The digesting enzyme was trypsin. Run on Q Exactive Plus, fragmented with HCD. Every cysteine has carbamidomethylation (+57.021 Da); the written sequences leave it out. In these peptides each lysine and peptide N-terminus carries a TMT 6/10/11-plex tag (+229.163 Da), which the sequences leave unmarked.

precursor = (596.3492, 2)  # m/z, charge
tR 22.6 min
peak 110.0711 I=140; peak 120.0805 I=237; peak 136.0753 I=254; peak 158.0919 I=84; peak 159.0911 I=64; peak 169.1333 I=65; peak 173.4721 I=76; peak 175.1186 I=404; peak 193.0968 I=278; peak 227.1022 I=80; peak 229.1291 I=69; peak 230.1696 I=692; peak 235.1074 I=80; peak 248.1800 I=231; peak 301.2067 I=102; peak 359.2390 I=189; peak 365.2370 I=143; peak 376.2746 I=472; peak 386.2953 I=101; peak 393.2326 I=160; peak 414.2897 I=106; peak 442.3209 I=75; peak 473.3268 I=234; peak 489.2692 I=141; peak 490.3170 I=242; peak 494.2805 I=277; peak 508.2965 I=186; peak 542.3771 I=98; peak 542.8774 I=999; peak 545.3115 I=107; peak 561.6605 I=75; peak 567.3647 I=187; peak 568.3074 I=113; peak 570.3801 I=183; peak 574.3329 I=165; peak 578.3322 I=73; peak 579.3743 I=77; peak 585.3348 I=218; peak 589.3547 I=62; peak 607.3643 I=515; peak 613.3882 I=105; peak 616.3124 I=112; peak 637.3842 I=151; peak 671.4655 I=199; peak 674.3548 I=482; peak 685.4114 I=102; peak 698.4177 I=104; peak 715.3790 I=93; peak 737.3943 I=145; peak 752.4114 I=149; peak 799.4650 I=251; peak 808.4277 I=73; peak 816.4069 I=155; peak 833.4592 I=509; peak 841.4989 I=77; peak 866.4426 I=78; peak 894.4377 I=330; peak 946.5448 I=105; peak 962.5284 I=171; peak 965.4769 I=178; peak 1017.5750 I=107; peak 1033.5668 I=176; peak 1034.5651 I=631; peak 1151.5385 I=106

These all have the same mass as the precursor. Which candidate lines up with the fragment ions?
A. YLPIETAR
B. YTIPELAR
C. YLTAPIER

YTIPELAR, choice B. Series b and y, matched ions: 5 for A, 11 for B and 6 for C.

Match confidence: secure
Annotated peaks:
- 136.0753: Y immonium
- 158.0919: y1-NH3
- 175.1186: y1
- 229.1291: y2-NH3
- 230.1696: intact tag
- 359.2390: y3
- 365.2370: a1
- 393.2326: b1
- 494.2805: b2
- 568.3074: y5-NH3
- 579.3743: a3
- 585.3348: y5
- 589.3547: b3-H2O
- 607.3643: b3
- 698.4177: y6
- 799.4650: y7
- 833.4592: b5
- 946.5448: b6
- 1017.5750: b7